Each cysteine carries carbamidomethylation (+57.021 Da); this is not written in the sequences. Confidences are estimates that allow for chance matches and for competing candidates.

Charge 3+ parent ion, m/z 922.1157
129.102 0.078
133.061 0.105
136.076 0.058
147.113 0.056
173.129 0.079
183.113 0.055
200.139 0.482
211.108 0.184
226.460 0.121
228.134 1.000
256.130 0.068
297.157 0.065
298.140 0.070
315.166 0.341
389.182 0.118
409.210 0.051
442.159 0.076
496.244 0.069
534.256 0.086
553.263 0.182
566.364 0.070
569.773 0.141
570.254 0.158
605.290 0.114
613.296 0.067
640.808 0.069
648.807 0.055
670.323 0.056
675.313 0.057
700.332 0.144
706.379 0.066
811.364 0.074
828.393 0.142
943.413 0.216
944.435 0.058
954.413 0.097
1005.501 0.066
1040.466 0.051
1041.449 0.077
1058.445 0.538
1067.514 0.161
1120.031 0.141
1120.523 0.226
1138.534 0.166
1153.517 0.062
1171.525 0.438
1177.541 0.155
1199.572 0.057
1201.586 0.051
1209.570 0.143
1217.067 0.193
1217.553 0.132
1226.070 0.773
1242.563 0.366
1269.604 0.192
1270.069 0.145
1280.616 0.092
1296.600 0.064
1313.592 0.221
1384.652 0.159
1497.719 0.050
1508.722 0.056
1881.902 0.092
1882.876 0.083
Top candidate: NLSPNGGDKPTGELAAAIDDQFGSFDK
Certainty: 90%
Calculated mass: 2763.2988 Da
Precursor mass error: +9.6 ppm
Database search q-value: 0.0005
Neutral mass: 2763.325 Da
Explained peaks:
y1-H2O 129.102
y1 147.113
a2 200.139
b2-NH3 211.108
b2 228.134
internal PTG 256.130
b3-H2O 297.157
b3-NH3 298.140
b3 315.166
y3 409.210
y4 496.244
y5 553.263
b12²⁺ 569.773
y6 700.332
y7-NH3 811.364
y7 828.393
y8 943.413
y19²⁺ 1005.501
y9 1058.445
y22²⁺ 1120.031
b12-H2O 1120.523
b12 1138.534
y10-H2O 1153.517
y10 1171.525
y24-NH3²⁺ 1217.067
y11 1242.563
y12-NH3 1296.600
y12 1313.592
y13 1384.652
y14 1497.719
y18 1881.902

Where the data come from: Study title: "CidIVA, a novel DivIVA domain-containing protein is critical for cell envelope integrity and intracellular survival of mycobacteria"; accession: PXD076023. Conditions of this sample: organism: Mycobacterium smegmatis; material: cell lysate immunoprecipitate; treatment: anti-FLAG pull-down; time: 12 h growth. enzyme=trypsin. Instrument = orbitrap; fragmentation = HCD.